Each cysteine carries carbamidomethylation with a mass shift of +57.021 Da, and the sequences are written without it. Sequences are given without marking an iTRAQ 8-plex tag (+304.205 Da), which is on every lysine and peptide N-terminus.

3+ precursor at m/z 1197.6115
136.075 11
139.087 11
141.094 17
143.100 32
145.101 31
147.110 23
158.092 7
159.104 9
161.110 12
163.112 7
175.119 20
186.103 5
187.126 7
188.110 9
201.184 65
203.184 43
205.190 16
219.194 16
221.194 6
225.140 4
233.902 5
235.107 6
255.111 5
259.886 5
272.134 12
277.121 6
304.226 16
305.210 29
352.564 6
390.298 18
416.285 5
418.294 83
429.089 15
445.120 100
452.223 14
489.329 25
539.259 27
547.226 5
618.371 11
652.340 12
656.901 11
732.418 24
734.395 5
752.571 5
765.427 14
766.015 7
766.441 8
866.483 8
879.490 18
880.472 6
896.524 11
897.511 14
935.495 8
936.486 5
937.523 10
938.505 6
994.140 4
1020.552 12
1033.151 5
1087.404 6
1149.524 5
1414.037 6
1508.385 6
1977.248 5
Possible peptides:
- IAENFKVFDFELSNEDM(+15.99)ATLLSYNR (prob. 99%)
PTMs: oxidation on M17; Chemical formula: C147[13C]14H248N38[15N]2O50S; Intensity explained: 38%; Bond coverage: 12 of 24; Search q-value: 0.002
Fragment assignments:
136.075 11 imm(Y)
139.087 11 ?
141.094 17 ?
143.100 32 ?
145.101 31 ?
147.110 23 ?
158.092 7 y1-NH3
159.104 9 ?
161.110 12 ?
163.112 7 ?
175.119 20 y1
186.103 5 ?
187.126 7 ?
188.110 9 ?
201.184 65 ?
203.184 43 ?
205.190 16 ?
219.194 16 ?
221.194 6 ?
225.140 4 ?
233.902 5 ?
235.107 6 ?
255.111 5 ?
259.886 5 ?
272.134 12 y2-NH3
277.121 6 ?
304.226 16 ?
305.210 29 cleaved tag
352.564 6 ?
390.298 18 a1
416.285 5 ?
418.294 83 b1
429.089 15 ?
445.120 100 ?
452.223 14 y3
489.329 25 b2
539.259 27 y4
547.226 5 ?
618.371 11 b3
652.340 12 y5
656.901 11 ?
732.418 24 b4
734.395 5 ?
752.571 5 ?
765.427 14 y6
766.015 7 ?
766.441 8 y6+i
866.483 8 y7
879.490 18 b5
880.472 6 ?
896.524 11 ?
897.511 14 ?
935.495 8 ?
936.486 5 ?
937.523 10 y8
938.505 6 ?
994.140 4 ?
1020.552 12 y9-CH4SO
1033.151 5 ?
1087.404 6 ?
1149.524 5 ?
1414.037 6 ?
1508.385 6 ?
1977.248 5 ?

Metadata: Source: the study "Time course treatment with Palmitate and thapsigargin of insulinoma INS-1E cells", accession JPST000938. The analysed material came from Rattus rattus. Sample details: material: INS-1E insulinoma cells; strain: INS-1E. Enzyme: trypsin. Instrument: LTQ Orbitrap Velos, HCD.